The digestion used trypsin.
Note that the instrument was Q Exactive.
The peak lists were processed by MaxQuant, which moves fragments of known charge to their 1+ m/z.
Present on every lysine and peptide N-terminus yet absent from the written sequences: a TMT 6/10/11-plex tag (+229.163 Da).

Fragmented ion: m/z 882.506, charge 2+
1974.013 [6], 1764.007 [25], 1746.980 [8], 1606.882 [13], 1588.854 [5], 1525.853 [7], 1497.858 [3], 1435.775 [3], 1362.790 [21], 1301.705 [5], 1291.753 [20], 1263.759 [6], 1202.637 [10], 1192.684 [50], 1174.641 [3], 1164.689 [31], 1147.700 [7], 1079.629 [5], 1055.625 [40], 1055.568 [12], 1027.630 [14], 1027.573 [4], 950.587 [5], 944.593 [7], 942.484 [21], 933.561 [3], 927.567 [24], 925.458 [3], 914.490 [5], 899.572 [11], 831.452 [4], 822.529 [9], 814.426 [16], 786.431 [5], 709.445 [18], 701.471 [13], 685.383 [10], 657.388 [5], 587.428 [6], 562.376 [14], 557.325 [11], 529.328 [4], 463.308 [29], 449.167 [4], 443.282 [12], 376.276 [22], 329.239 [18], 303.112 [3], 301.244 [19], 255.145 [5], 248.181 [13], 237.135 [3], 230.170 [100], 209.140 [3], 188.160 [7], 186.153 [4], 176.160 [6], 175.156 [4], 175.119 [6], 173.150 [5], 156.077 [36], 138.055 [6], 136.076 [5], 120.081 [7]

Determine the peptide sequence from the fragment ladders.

The precursor ion (m/z 882.506, charge 2+) has a neutral mass of 1762.997 Da.

Here is the y series, read from the C-terminus and starting from water plus a proton (19.018):
y1 376.276: +357.258 = K(+229.16)
y2 463.308: +87.032 = S
y3 562.376: +99.068 = V
y4 709.445: +147.069 = F
y5 822.529: +113.084 = L/I
y6 950.587: +128.058 = Q
y7 1079.629: +129.042 = E
y? 1435.775: +356.146 = unidentified residues
MH+ - last y ion: 328.23 = V with the terminal +229.16

b series, N-terminal residue first, counted from a proton (1.007):
b1 329.239: +328.232 = V with the terminal +229.16
b2 443.282: +114.043 = N
b3 557.325: +114.043 = N
b4 685.383: +128.058 = Q
b5 814.426: +129.043 = E
b6 942.484: +128.058 = Q
b7 1055.568: +113.084 = L/I
b8 1202.637: +147.069 = F
b9 1301.705: +99.068 = V
From the last b ion to the whole peptide (MH+, less water): 444.29 = a gap that could be K(+229.16) + S

The match is VNNQEQLFVSK (calculated mass 1762.998 Da). The mass differences alone cannot distinguish L from I.

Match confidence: firm
Assigned peaks: 230.170 = cleaved tag; 463.308 = y2; 1764.007 = p; 376.276 = y1; 942.484 = b6; 301.244 = a1; 709.445 = y4; 329.239 = b1; 814.426 = b5; 562.376 = y3; 1055.568 = b7; 443.282 = b2; 557.325 = b3; 685.383 = b4; 1202.637 = b8; 822.529 = y5; 120.081 = imm. F; 657.388 = a4; 914.490 = a6; 950.587 = y6; 1301.705 = b9; 1079.629 = y7; 786.431 = a5; 529.328 = a3; 1027.573 = a7; 1174.641 = a8; 933.561 = y6-17; 1435.775 = y10; 925.458 = b6-17